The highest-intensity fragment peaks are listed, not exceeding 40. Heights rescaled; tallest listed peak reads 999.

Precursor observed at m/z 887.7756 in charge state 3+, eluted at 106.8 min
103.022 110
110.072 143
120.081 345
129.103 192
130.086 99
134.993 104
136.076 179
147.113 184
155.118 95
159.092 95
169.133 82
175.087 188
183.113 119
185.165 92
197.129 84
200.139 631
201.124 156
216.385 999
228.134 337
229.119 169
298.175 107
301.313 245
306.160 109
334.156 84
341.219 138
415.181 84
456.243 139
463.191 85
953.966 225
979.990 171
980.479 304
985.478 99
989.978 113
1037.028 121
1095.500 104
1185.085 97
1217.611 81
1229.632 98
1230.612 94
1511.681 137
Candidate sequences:
- NLLDIDAPVTVCGDIHGQFFDLMK - very likely
Molecular formula: C119H185N29O36S2
Calculated mass: 2660.2978 Da
Mass error: +2.7 ppm
Protein: Protein phosphatase 3 catalytic subunit alpha (Ppp3ca, P63328)
Residues: 77-100
Protein's organism: Mus musculus
Order taken from the database: N1-L2, I5-A7, P8-H16, G17-M23
Matched peaks: imm(H) = 110.072 | imm(F) = 120.081 | y1-H2O+ = 129.103 | y1-NH3+ = 130.086 | y1+ = 147.113 | a2+ = 200.139 | b2+ = 228.134 | internal PVT = 298.175 | b3+ = 341.219 | internal DIDA = 415.181 | b4+ = 456.243 | y17++ = 953.966 | y18-H2O++ = 980.479 | y8+ = 985.478 | y22++ = 1217.611

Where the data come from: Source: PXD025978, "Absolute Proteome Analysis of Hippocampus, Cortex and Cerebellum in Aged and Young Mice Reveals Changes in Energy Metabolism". The sample was taken from Mus musculus. Conditions of this sample: strain: C57BL/10J; extract: SDS lysate, MED FASP LysC and trypsin digest. Peptides were produced with trypsin as the protease. Spectra were recorded on Q Exactive HF using HCD fragmentation.